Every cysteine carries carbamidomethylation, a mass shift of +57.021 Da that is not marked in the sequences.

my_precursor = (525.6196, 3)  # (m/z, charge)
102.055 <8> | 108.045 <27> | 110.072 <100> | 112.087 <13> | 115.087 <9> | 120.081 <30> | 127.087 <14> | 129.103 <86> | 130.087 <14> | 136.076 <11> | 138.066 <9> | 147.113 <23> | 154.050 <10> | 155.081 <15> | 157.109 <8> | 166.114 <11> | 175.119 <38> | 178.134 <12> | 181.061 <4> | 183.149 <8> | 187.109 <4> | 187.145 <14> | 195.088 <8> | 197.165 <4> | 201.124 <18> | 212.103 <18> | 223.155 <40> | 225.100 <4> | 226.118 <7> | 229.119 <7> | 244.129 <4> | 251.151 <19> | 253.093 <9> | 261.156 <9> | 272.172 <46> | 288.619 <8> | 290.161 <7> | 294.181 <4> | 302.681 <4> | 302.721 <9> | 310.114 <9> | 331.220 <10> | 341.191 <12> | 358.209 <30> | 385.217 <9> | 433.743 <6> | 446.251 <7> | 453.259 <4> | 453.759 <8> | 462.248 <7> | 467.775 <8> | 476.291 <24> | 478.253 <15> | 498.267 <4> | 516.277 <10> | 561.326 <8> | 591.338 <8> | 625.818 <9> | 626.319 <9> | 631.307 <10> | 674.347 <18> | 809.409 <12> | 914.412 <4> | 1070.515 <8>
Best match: unidentified
Observed mass: 1573.837 Da

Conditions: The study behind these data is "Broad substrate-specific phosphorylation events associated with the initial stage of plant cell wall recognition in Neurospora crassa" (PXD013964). Organism of origin: Neurospora crassa. The sample: strain: FGSC 2489; genotype: wild type; medium: Vogel's salts, pre-grown on 2% sucrose; treatment: cellobiose; dose: 0.5%; time: 2 minute; extract: IMAC phosphopeptide enrichment. For these measurements the instrument was Q Exactive.